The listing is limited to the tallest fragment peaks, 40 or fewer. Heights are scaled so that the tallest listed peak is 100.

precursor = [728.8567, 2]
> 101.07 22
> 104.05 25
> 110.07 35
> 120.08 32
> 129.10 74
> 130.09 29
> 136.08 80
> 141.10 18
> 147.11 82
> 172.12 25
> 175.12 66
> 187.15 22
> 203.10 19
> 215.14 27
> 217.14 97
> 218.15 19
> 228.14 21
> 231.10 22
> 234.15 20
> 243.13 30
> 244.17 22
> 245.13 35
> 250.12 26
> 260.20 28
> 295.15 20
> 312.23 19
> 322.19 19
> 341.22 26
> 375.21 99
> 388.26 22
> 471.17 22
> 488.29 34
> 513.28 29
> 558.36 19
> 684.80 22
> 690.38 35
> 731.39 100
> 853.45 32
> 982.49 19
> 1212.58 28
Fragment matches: 147.11 is y1 +K | 260.20 is y2 +I | 690.38 is y7 | 853.45 is y8 +Y | 982.49 is y9 +E | 1212.58 is y11 +TE | 245.13 is b2 +ML | 129.10 is y1-H2O | 130.09 is y1-NH3 | 217.14 is a2 | 104.05 is M immonium | 136.08 is Y immonium
Rank 1: MLTEEYGTASNIK, 0.99
Mods: none; Calculated monoisotopic mass: 1455.6915 Da; Bonds covered: 6 of 12; Source protein: Translation termination factor eRF1 (ERF1, Q59ZH8); Organism: Candida albicans

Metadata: The sample analysed here came from Candida albicans. Recorded for this sample: material: isolated mitochondria; extract: FASP trypsin digest. The protease used was trypsin. The mass spectrometer used was LTQ Orbitrap Elite, with HCD as the fragmentation method.